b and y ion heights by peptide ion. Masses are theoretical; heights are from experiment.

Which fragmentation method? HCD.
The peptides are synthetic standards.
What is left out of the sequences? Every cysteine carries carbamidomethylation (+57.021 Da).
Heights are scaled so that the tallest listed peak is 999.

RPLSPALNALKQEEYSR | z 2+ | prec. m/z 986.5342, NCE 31
175.1190 999 y1
262.1510 170 y2
367.2452 160 b3
425.2143 699 y3
454.2773 280 b4
554.2569 659 y4
622.3671 120 b6
683.2995 160 y5
709.9094 170 b13(2+)
759.8992 160 y13(2+)
849.4941 130 b8
899.4783 180 b16(2+)
908.4836 180 y16(2+)
1033.6152 400 b10
1161.7102 300 b11
1237.6172 130 y10
1350.7012 200 y11
1418.8114 260 b13
1518.7911 450 y13
1547.8540 230 b14
1605.8231 230 y14
1718.9072 270 y15
1815.9600 749 y16

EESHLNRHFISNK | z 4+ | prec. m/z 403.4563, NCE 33
147.1128 551 y1
261.1557 379 y2
304.6738 52 y5(2+)
339.1859 34 y8(3+)
348.1878 999 y3
373.2032 207 y6(2+)
376.8806 86 y9(3+)
422.5669 241 y10(3+)
451.2538 34 y7(2+)
451.5776 224 y11(3+)
461.2718 379 y4
494.5918 34 y12(3+)
502.2389 138 b8(2+)
508.2752 190 y8(2+)
564.8173 310 y9(2+)
608.3402 138 y5
633.3467 34 y10(2+)

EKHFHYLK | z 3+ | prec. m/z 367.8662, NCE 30
147.1128 999 y1
198.1055 20 b3(2+)
258.1448 110 b2
260.1969 509 y2
280.6632 400 y4(2+)
340.1692 20 b5(2+)
354.1974 350 y5(2+)
395.2037 30 b3
421.7008 100 b6(2+)
422.7269 749 y6(2+)
423.2602 490 y3
478.2429 220 b7(2+)
486.7743 30 y7(2+)
560.3191 260 y4
707.3875 180 y5
842.3944 20 b6
844.4464 30 y6

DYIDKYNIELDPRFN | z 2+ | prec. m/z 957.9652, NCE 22
533.2831 999 y4
648.3100 36 y5
704.8646 71 y11(2+)
762.3781 36 y12(2+)
890.4366 71 y7
891.9385 36 b14(2+)
900.4518 71 y14(2+)
1025.4939 71 b8
1117.5636 36 y9
1280.6270 36 y10
1382.6475 178 b11

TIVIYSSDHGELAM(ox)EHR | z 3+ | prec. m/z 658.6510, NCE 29
175.1190 70 y1
215.1390 639 b2
312.1779 90 y2
314.2074 270 b3
427.2915 30 b4
441.2205 20 y3
548.2537 120 y9(2+)
588.2559 20 y4
605.7671 40 y10(2+)
649.2831 80 y11(2+)
658.3301 20 b12(2+)
659.2930 160 y5
692.7991 240 y12(2+)
767.3663 20 b14(2+)
772.3770 50 y6
774.3308 679 y13(2+)
830.8729 549 y14(2+)
831.8876 250 b15(2+)
880.4070 999 y15(2+)
901.4196 20 y7
958.4411 80 y8
1095.5000 40 y9
1210.5270 20 y10
1297.5590 20 y11
1384.5909 10 y12
1547.6543 10 y13

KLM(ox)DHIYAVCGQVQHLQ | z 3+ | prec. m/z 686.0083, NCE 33
147.0764 999 y1
195.1145 50 b3(2+)
242.1863 40 b2
260.1605 130 y2
321.1574 150 b5(2+)
377.6995 220 b6(2+)
397.2194 260 y3
459.2311 330 b7(2+)
485.2322 70 y8(2+)
494.7497 460 b8(2+)
504.2487 30 b4
525.2780 100 y4
544.2839 80 b9(2+)
624.3464 90 y5
641.3076 500 b5
716.8392 60 b12(2+)
752.4050 30 y6
754.3916 190 b6
809.4265 220 y7
969.4571 200 y8
988.4921 90 b8
1068.5255 90 y9
1087.5604 60 b9
1139.5626 40 y10

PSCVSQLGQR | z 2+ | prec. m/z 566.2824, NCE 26
175.1190 160 y1
185.0921 370 b2
303.1775 40 y2
345.1227 350 b3
360.1990 260 y3
444.1911 270 b4
473.2831 230 y4
474.2400 210 y8(2+)
517.7560 50 y9(2+)
531.2231 60 b5
601.3416 140 y5
659.2817 50 b6
688.3737 999 y6
772.3658 30 b7
787.4421 579 y7
947.4727 719 y8
1034.5048 659 y9

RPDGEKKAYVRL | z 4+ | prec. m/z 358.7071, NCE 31
127.5842 20 b2(2+)
132.1019 20 y1
254.1611 390 b2
275.6710 50 y4(2+)
288.2030 440 y2
294.8312 20 b8(3+)
355.2135 300 y9(3+)
369.1881 779 b3
375.2371 110 y6(2+)
387.2714 999 y3
406.2247 110 b7(2+)
426.2096 320 b4
434.2422 30 b11(3+)
439.2845 230 y7(2+)
441.7432 140 b8(2+)
503.8058 40 y8(2+)
523.2749 30 b9(2+)
532.3166 170 y9(2+)
550.3348 699 y4
555.2521 150 b5
572.8091 30 b10(2+)
589.8300 120 y10(2+)
621.3719 759 y5
638.3564 40 y11(2+)
683.3471 150 b6
749.4669 490 y6
877.5618 50 y7

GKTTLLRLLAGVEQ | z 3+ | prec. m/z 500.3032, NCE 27
147.0764 999 y1
186.1237 140 b2
276.1190 120 y2
287.1714 30 b3
388.2191 20 b4
442.2898 20 b8(2+)
498.8318 80 b9(2+)
501.3031 40 b5
534.3504 110 b10(2+)
556.3453 50 y10(2+)
562.8611 589 b11(2+)
612.3953 809 b12(2+)
614.3872 20 b6
676.9166 599 b13(2+)
770.4883 30 b7
883.5724 30 b8
996.6564 60 b9
1067.6935 50 b10
1124.7150 120 b11
1223.7834 30 b12

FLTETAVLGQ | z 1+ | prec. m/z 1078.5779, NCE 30
147.0764 370 y1
204.0979 258 y2
261.1598 338 b2
317.1819 258 y3
491.2500 451 b4
592.2977 387 b5
663.3348 999 b6
762.4033 435 b7

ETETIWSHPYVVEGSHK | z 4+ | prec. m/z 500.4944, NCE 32
147.1128 120 y1
214.6162 60 y4(2+)
231.0975 300 b2
279.1375 50 y5(2+)
284.1717 170 y2
328.6718 130 y6(2+)
339.1784 50 y9(3+)
360.1401 20 b3
371.2037 80 y3
378.2060 30 y7(2+)
384.8647 30 y10(3+)
413.8754 50 y11(3+)
428.2252 749 y4
459.7376 10 y8(2+)
461.1878 30 b4
475.9019 110 y12(3+)
508.2640 370 y9(2+)
513.5966 60 y13(3+)
541.2511 30 b9(2+)
557.2678 999 y5
576.7935 340 y10(2+)
620.3094 400 y11(2+)
622.7828 30 b10(2+)
656.3362 490 y6
713.3491 949 y12(2+)
755.4046 340 y7
769.8912 90 y13(2+)
820.4150 60 y14(2+)
918.4680 100 y8
1015.5208 689 y9
1152.5796 20 y10

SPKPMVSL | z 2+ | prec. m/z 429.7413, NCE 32
132.1019 899 y1
185.0921 160 b2
219.1339 999 y2
271.1438 20 b5(2+)
313.1870 210 b3
320.6780 40 b6(2+)
364.1940 40 b7(2+)
410.2398 40 b4
541.2803 569 b5
546.2956 30 y5
640.3487 819 b6
674.3906 60 y6
727.3807 250 b7